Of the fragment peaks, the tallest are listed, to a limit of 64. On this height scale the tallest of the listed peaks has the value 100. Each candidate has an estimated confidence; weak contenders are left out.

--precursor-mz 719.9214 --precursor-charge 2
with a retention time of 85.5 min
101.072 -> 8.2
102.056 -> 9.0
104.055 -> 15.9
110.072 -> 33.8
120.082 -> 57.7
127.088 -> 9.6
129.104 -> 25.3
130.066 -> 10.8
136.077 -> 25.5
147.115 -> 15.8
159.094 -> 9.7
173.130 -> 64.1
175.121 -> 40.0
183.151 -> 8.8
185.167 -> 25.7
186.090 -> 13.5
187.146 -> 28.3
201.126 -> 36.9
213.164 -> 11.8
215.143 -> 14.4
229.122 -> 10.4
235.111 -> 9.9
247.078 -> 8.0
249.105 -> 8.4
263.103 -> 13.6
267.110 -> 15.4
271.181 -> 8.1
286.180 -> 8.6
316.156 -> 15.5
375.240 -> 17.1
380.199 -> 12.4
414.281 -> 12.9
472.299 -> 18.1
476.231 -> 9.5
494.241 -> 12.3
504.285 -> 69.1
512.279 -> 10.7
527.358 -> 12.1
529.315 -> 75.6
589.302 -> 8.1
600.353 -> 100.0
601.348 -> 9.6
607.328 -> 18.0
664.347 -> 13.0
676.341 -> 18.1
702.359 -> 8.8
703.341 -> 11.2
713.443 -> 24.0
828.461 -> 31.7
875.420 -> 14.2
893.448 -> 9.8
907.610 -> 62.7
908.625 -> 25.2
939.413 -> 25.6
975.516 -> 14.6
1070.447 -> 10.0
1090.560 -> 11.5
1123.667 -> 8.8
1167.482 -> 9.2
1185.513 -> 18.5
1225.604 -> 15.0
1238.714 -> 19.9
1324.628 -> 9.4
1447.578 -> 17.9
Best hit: SIDSEPALVLGPLK (75%)
Precursor neutral mass: 1437.828 Da
Fragment ions: 102.056 [immonium E], 129.104 [y1-H2O], 147.115 [y1], 173.130 [a2], 201.126 [b2], 316.156 [b3], 414.281 [y4], 527.358 [y5], 907.610 [y9], 1123.667 [y11], 1238.714 [y12]

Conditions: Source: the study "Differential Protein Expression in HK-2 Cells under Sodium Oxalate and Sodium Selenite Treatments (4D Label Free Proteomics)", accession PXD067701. Organism: Homo sapiens. The sample: strain: HK-2; material: cells. Enzyme used for proteolysis: trypsin. Tandem mass spectra were obtained on Q Exactive by means of HCD fragmentation.